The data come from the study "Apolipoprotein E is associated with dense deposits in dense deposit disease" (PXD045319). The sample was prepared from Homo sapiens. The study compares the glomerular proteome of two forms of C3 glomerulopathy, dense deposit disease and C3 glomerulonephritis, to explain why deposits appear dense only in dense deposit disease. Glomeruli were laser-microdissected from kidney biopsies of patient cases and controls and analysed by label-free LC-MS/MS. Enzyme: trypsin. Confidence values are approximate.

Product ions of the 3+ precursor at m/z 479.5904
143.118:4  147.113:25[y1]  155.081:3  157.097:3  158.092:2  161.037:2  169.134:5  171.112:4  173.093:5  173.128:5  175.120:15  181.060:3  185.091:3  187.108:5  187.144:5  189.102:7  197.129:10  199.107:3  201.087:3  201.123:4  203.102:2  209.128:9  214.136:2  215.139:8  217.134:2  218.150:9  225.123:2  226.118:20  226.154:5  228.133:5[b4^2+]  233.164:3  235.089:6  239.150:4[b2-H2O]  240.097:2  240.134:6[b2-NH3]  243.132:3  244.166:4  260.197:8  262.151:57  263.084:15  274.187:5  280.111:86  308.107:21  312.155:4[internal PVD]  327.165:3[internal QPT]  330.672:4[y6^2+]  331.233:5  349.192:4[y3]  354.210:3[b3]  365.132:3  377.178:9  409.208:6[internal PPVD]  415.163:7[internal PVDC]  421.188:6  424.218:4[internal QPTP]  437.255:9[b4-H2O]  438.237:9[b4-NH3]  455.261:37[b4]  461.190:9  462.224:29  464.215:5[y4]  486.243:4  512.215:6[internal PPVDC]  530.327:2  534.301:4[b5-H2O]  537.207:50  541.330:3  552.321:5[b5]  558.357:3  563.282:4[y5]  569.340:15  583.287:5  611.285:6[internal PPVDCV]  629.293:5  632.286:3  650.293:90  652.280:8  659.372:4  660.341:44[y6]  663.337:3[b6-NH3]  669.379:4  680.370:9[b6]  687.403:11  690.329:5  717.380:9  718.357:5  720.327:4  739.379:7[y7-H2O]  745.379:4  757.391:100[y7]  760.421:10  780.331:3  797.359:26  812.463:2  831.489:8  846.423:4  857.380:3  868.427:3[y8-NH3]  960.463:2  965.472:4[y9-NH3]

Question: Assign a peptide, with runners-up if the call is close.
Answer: KQPTPQPPVDCVK, 0.99

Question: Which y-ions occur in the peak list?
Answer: y1, y3, y4, y5, y6 and y7.

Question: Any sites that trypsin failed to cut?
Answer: 1, located after K1.